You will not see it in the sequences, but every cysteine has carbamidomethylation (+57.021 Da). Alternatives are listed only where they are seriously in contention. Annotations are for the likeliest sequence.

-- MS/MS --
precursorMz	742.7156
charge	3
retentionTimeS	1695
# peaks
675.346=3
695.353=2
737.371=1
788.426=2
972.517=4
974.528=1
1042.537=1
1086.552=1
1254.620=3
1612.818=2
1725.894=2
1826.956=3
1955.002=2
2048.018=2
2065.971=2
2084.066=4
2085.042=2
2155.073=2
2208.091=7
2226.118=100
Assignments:
ion	m/z
y5	675.35
y17+++	695.35
y6	788.43
y8	972.52
y17++	1042.54
y9	1086.55
b11	1254.62
y13	1612.82
y14	1725.89
y15	1826.96
y16	1955.00
y17	2084.07
y18	2155.07
precursor	2226.12
Putative peptide: AAEQTLEHLFNPSLEQDKR (99%)
Modified residues: none; Residues the ladder does not order: E7-F10, P12-S13, E15-R19

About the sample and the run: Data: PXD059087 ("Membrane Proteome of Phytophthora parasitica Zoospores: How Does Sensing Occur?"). Species: Phytophthora nicotianae. Recorded for this sample: material: zoospore flagella membrane fraction; time: zoospore stage; medium: V8 liquid medium, then 2% water agar for 7 days, zoospores released in water; extract: membrane-enriched (Mem-PER), SDS-PAGE gel band in-gel tryptic digest. Protein cleavage by trypsin. Recorded on timsTOF Pro.